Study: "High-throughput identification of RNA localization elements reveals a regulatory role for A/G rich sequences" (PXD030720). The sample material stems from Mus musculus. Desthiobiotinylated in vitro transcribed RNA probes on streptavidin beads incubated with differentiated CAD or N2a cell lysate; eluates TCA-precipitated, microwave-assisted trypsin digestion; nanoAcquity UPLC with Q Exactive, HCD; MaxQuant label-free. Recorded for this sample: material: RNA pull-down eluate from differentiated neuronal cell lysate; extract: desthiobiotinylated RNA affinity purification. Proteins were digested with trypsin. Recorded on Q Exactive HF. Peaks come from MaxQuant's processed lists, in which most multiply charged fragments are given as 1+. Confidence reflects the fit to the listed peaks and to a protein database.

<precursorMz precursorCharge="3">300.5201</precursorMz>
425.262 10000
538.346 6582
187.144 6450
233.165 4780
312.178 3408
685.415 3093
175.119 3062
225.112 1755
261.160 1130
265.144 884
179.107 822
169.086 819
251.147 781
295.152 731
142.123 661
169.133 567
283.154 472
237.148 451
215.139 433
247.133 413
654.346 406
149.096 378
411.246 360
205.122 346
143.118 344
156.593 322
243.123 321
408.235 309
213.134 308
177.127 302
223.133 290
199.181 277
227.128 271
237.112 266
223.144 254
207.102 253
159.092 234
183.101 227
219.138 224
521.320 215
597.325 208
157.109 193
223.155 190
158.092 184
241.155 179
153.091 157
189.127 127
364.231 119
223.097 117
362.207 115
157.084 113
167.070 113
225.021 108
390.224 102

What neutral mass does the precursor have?
Neutral mass: 898.538 Da; formula: (m/z − 1.00728) × 3.

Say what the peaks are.
156.59 -> y2^2, 157.11 -> y1-H2O, 158.09 -> y1-NH3, 175.12 -> y1, 187.14 -> a2, 213.13 -> y3^2, 215.14 -> b2, 233.17 -> int. IF-CO, 261.16 -> int. IF, 295.15 -> y2-NH3, 312.18 -> y2, 362.21 -> b3, 408.24 -> y3-NH3, 425.26 -> y3, 521.32 -> y4-NH3, 538.35 -> y4, 685.42 -> y5

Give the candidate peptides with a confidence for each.
TIFLLHR (prob. 99%)

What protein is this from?
Translin-associated protein X (Tsnax, Q9QZE7), residues 70 to 76.

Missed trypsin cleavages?
Zero.

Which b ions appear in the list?
b2 and b3.